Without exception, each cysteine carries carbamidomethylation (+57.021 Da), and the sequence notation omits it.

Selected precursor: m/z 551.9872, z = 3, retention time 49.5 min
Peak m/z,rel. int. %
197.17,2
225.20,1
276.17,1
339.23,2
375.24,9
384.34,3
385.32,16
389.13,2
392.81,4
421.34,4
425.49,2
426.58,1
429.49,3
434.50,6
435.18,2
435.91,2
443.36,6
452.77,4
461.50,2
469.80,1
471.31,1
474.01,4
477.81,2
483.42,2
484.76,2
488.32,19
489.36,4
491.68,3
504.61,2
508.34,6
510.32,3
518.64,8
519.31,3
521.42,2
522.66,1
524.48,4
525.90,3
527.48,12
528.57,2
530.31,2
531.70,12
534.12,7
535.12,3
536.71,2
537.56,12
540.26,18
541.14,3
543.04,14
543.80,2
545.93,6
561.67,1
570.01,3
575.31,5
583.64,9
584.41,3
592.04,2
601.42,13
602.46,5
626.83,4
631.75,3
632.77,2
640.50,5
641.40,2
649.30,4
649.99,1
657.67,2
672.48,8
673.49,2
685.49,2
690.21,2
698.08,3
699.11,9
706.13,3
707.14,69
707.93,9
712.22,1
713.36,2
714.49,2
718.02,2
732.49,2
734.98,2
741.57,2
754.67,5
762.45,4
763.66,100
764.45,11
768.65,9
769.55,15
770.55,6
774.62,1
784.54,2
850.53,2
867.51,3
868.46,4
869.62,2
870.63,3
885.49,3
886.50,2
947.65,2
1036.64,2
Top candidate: KLCRPETPAIIVTR - 0.99
Modified residues: only the fixed ones; Elemental formula: C72H128N22O20S; Calculated monoisotopic mass: 1652.9396 Da; Precursor error: +0.1 ppm; Explained intensity: 53%; Cleavages seen: 8 of 13; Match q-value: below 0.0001
Marked peaks: y3 = 375.24, y7++ = 385.32, y8++ = 435.91, b7++ = 443.36, y4 = 488.32, y4 M+1 = 489.36, b9-H2O++ or b9-NH3++ = 518.64, b9++ = 527.48, b10++ = 583.64, y5 = 601.42, y5 M+1 = 602.46, b11++ = 640.50, y6 = 672.48, y6 M+1 = 673.49, y12++ = 707.14, y13++ = 763.66, y7 = 769.55, y7 M+1 = 770.55, b7-H2O = 867.51, y8 = 870.63, b7 = 885.49, b7 M+1 = 886.50

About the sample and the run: The biological source of the sample is Staphylococcus aureus subsp. aureus str. Newman. For digestion, trypsin was used. Fragmentation = CID. MS2 resolution: low (0.5 m/z tolerance).